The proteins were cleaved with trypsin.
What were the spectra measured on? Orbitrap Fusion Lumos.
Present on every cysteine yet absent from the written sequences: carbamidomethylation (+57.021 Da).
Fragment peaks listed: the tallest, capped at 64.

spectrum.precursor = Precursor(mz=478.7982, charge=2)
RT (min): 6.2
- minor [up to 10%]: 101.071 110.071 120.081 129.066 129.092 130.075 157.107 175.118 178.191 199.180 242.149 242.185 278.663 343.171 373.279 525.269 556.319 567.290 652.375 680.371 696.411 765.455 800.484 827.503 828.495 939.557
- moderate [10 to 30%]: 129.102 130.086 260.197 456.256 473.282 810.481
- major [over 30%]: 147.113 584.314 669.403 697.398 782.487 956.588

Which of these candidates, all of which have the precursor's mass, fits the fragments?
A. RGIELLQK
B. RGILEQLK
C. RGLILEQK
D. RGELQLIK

Result: D, RGELQLIK.

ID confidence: 99%
Peak assignments:
147.11	y1
260.20	y2
373.28	y3
800.48	y7
343.17	b3
456.26	b4
584.31	b5
697.40	b6
810.48	b7
129.10	y1-18
130.09	y1-17
242.19	y2-18
567.29	b5-17
680.37	b6-17
556.32	a5
669.40	a6
782.49	a7
956.59	prec
242.15	LQ internal
101.07	immonium Q